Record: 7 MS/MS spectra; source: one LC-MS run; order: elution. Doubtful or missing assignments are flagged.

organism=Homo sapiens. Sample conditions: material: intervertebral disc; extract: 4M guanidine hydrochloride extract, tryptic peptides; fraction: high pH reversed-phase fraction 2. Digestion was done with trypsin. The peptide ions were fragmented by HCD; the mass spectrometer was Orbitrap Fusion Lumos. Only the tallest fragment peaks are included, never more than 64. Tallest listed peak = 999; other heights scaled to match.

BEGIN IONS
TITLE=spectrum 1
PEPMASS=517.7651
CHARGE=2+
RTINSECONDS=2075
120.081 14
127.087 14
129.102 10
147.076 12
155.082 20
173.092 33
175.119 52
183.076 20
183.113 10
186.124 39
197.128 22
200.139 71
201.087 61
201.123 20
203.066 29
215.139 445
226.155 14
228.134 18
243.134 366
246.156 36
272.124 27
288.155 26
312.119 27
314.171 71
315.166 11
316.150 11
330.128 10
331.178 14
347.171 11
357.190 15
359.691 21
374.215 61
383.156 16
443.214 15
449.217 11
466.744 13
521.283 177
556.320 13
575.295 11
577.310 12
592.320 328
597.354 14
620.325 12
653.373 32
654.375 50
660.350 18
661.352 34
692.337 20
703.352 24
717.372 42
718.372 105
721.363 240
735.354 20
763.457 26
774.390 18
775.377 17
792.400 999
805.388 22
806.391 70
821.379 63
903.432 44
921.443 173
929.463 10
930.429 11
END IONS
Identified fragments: {"y1": 175.119, "y2": 246.156, "y3": 374.215, "y4": 521.283, "y5": 592.320, "y6": 721.363, "y7": 792.400, "y8": 921.443, "b2": 243.134, "b3": 314.171, "b4": 443.214, "y3-NH3": 357.190, "y5-NH3": 575.295, "y6-H2O": 703.352, "y7-H2O": 774.390, "y7-NH3": 775.377, "y8-H2O": 903.432, "a2": 215.139, "internal-Q[Deamidated]A-CO": 173.092, "internal-Q[Deamidated]A": 201.087, "internal-AEA": 272.124, "internal-Q[Deamidated]AE-H2O": 312.119, "internal-Q[Deamidated]AE": 330.128, "internal-AFQ": 347.171, "imm. F": 120.081}
Suggested sequence: LQ[Deamidated]AEAFQAR
Posterior probability: 0.99
Source protein: Apolipoprotein E (APOE, P02649)

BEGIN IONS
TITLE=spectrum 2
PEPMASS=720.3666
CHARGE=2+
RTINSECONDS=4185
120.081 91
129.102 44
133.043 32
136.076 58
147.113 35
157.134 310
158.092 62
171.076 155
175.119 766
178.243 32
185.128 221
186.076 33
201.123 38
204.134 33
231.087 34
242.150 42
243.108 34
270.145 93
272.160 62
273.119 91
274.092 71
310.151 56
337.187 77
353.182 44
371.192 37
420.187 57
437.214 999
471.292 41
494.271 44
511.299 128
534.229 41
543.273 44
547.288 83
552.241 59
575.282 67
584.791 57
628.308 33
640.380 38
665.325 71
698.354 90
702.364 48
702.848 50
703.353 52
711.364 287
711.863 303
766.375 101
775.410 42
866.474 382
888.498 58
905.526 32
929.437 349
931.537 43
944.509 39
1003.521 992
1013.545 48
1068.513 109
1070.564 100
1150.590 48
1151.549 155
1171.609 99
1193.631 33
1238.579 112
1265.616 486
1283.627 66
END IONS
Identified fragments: {"y1": 175.119, "y3": 437.214, "y4": 552.241, "y5": 665.325, "y6": 766.375, "y7": 929.437, "y8++": 543.273, "y9++": 584.791, "y10++": 628.308, "b2": 185.128, "b3": 272.160, "b5": 511.299, "b7": 775.410, "b8": 888.498, "b9": 1003.521, "b10": 1150.590, "b11": 1265.616, "y1-NH3": 158.092, "y2-NH3": 273.119, "y3-NH3": 420.187, "y4-H2O": 534.229, "y8-NH3": 1068.513, "y9-NH3": 1151.549, "y10-NH3": 1238.579, "b4-H2O": 337.187, "b5-NH3": 494.271, "a2": 157.134, "precursor-H2O++": 711.364, "internal-ST[Dehydrated]": 171.076, "internal-IS": 201.123, "imm. F": 120.081, "imm. Y": 136.076, "precursor-H2O++ 13C": 711.863}
Suggested sequence: AIST[Dehydrated]RYTLDFDR
Posterior probability: 0.90
Source protein: Aggrecan core protein (ACAN, P16112)

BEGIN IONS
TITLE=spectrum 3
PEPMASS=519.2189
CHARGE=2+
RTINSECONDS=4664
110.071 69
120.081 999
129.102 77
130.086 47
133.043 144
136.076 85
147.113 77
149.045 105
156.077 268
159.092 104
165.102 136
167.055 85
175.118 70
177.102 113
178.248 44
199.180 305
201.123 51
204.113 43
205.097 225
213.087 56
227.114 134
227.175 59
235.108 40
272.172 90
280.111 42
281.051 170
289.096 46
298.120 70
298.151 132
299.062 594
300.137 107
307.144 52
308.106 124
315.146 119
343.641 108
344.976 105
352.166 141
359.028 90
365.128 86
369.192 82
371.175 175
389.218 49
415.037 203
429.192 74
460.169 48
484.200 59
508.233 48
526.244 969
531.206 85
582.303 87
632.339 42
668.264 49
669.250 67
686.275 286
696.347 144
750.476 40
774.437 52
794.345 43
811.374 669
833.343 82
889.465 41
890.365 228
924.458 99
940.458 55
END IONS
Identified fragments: {"y1": 156.077, "y2": 227.114, "y3": 298.151, "y4": 429.192, "y5": 526.244, "y6": 686.275, "y6++": 343.641, "y7": 833.343, "y8": 890.365, "b2": 205.097, "b3": 352.166, "a2": 177.102, "internal-FC[Carbamidomethyl]-CO": 280.111, "internal-PMA": 300.137, "internal-FC[Carbamidomethyl]": 308.106, "internal-GFC[Carbamidomethyl]": 365.128, "internal-PMAA": 371.175, "internal-C[Carbamidomethyl]PMA": 460.169, "imm. H": 110.071, "imm. F": 120.081, "imm. C(cam)": 133.043}
Suggested sequence: FGFC[Carbamidomethyl]PMAAH
Posterior probability: 0.99
Source protein: Fibronectin (FN1, P02751)

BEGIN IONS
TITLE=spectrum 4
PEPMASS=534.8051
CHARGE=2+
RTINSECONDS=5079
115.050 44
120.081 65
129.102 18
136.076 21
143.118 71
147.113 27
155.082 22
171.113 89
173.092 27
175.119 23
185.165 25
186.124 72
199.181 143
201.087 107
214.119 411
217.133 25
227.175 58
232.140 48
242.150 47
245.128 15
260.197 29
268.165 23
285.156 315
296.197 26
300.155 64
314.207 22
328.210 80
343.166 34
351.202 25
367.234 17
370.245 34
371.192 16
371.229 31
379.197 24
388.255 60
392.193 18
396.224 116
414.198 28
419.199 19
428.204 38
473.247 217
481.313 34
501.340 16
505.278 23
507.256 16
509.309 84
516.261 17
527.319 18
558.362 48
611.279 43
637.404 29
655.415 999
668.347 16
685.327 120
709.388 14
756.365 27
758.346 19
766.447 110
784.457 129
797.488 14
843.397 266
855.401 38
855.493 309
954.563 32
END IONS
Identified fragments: {"y1": 147.113, "y2": 260.197, "y3": 388.255, "y4": 501.340, "y5": 558.362, "y6": 655.415, "y6++": 328.210, "y7": 784.457, "y8": 855.493, "y9": 954.563, "b1": 115.050, "b2": 214.119, "b3": 285.156, "b4": 414.198, "y1-H2O": 129.102, "y3-H2O": 370.245, "y3-NH3": 371.229, "y7-H2O": 766.447, "a2": 186.124, "internal-VA-CO": 143.118, "internal-PG": 155.082, "internal-VA": 171.113, "internal-AE-CO": 173.092, "internal-AE": 201.087, "internal-IQ": 242.150, "internal-PGI": 268.165, "internal-VAE": 300.155, "internal-PGIQ": 396.224, "internal-PGIQL": 509.309}
Suggested sequence: [Carbamyl]-AVAEPGIQLK
Posterior probability: 0.85
Competing matches: none of these [0.15]

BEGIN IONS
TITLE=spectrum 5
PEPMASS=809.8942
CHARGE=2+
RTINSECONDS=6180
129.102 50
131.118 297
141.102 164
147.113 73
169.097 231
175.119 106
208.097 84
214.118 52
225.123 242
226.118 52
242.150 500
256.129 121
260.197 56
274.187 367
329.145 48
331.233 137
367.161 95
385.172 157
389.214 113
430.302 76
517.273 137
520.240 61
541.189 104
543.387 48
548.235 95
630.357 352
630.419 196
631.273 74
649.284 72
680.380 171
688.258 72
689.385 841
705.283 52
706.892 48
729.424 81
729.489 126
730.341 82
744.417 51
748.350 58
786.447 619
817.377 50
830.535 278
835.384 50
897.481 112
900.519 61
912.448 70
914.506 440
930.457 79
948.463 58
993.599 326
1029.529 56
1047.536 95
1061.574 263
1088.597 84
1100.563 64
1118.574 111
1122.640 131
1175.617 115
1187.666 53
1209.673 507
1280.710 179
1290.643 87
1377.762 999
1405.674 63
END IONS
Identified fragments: {"y1": 175.119, "y2": 274.187, "y3": 389.214, "y4": 517.273, "y5": 630.357, "y6": 729.424, "y7": 786.447, "y8": 914.506, "y9": 1061.574, "y10": 1175.617, "y11": 1290.643, "y12": 1405.674, "b3": 214.118, "b4": 329.145, "b7": 705.283, "y8-NH3": 897.481, "b6-NH3": 541.189, "b7-NH3": 688.258}
Suggested sequence: GGVN[Deamidated]DNFQGVLQN[Deamidated]VR
Posterior probability: 0.99
Source protein: Thrombospondin-1 (THBS1, P07996)

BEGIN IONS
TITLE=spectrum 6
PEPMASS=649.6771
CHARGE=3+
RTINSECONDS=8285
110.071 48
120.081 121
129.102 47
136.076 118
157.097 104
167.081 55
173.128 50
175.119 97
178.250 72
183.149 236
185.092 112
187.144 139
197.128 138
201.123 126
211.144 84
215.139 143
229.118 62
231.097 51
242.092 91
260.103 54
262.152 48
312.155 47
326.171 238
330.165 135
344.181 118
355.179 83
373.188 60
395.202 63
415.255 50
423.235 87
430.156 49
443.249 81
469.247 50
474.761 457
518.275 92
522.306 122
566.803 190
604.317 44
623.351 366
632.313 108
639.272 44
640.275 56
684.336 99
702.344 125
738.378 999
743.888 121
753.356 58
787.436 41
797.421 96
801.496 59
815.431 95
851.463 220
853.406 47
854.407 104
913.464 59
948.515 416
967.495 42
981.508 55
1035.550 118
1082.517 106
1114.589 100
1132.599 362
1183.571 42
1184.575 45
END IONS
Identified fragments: {"y1": 175.119, "y3": 423.235, "y4": 522.306, "y5": 623.351, "y6": 738.378, "y7": 851.463, "y8": 948.515, "y8++": 474.761, "y9": 1035.550, "y9++": 518.275, "y10": 1132.599, "y10++": 566.803, "b2": 215.139, "b3": 344.181, "b4": 443.249, "b6": 702.344, "b7": 815.431, "y10-H2O": 1114.589, "y13-H2O++": 743.888, "b2-H2O": 197.128, "b3-H2O": 326.171, "b6-H2O": 684.336, "b7-H2O": 797.421, "b9-H2O": 981.508, "a2": 187.144, "a4": 415.255, "a7": 787.436, "internal-PS-CO": 157.097, "internal-PS-H2O": 167.081, "internal-TV-CO": 173.128, "internal-IP-CO": 183.149, "internal-PS": 185.092, "internal-TV": 201.123, "internal-IP": 211.144, "internal-EV": 229.118, "internal-TE": 231.097, "internal-W[Oxidation]G": 260.103, "internal-TEV-H2O": 312.155, "internal-TEV": 330.165, "internal-W[Oxidation]GI": 373.188, "imm. F": 120.081}
Suggested sequence: ITEVW[Oxidation]GIPSPIDTVFTR
Posterior probability: 0.75
Competing matches: none of these [0.25]

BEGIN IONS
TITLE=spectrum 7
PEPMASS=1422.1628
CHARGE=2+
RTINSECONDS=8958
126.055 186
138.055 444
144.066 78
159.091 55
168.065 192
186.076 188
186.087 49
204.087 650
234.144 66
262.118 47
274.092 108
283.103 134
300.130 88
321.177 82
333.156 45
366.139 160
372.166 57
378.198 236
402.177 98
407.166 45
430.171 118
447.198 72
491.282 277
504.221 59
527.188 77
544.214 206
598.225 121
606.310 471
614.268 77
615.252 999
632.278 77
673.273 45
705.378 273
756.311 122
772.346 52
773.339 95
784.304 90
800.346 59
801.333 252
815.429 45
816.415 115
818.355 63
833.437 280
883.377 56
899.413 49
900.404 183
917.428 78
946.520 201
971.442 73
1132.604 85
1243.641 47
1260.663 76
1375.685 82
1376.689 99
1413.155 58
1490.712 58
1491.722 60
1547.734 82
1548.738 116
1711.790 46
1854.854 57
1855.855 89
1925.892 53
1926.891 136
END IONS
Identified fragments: {"y2": 234.144, "y3": 321.177, "y4": 378.198, "y5": 491.282, "y6": 606.310, "y7": 705.378, "y8": 833.437, "y9": 946.520, "y10": 1132.604, "y11": 1260.663, "y12": 1375.685, "y13": 1490.712, "y14": 1547.734, "y16++": 899.413, "y17": 1854.854, "y18": 1925.892, "b2": 186.087, "b3": 300.130, "b4": 447.198, "b6": 632.278, "b7": 818.355, "b8": 917.428, "y8-H2O": 815.429, "y8-NH3": 816.415, "y11-NH3": 1243.641, "b3-NH3": 283.103, "b4-NH3": 430.171, "b5-NH3": 544.214, "b6-H2O": 614.268, "b6-NH3": 615.252, "b7-H2O": 800.346, "b7-NH3": 801.333, "b8-NH3": 900.404, "b9-NH3": 971.442, "precursor-NH3++": 1413.155, "internal-NF": 262.118, "internal-FNA": 333.156, "internal-NAW": 372.166, "imm. W": 159.091, "y12 13C": 1376.689, "y13 13C": 1491.722, "y14 13C": 1548.738, "y17 13C": 1855.855, "y18 13C": 1926.891}
Suggested sequence: QGNFNAWVAGSYGN[Deamidated]DQWLQVDLGSSK as its M+1 isotope
Posterior probability: 0.90
Source protein: Lactadherin (MFGE8, Q08431)